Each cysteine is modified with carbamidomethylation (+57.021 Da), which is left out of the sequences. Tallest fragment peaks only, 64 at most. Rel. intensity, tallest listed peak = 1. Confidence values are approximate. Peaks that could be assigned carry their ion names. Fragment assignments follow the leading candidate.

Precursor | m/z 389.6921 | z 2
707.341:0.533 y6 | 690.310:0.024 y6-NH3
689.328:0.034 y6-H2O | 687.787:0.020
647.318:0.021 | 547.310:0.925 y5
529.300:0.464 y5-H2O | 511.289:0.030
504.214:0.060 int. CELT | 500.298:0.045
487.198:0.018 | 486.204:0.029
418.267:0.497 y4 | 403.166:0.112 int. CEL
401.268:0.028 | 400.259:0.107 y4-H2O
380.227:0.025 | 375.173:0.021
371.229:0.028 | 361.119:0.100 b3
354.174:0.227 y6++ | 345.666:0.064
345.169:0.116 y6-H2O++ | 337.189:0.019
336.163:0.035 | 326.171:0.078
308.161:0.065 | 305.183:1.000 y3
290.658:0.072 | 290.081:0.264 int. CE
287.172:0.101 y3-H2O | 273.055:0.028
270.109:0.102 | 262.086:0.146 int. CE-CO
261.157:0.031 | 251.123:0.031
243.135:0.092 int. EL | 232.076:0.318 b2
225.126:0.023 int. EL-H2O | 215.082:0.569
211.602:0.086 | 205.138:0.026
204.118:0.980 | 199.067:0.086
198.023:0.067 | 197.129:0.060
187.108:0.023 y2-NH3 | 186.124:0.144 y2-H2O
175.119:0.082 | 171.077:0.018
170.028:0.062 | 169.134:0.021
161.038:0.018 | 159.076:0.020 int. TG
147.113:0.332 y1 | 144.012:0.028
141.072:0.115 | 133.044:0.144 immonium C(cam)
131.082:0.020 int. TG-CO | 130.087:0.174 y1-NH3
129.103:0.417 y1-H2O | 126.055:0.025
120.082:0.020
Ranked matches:
1) ACELTGK [firm]
Mods: only the fixed ones | Share of listed intensity explained: 68% | Bonds covered: 5 of 6 | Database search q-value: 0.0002 | Protein's organism: Brucella abortus | Observed mass: 777.370 Da | Order taken from the database: T5-G6

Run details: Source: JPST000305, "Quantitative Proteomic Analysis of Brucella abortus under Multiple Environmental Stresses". The sample analysed here came from Brucella abortus. Sample details: strain: 104-M; material: cells. Enzymatic digestion was performed using trypsin. MS instrument: Q Exactive.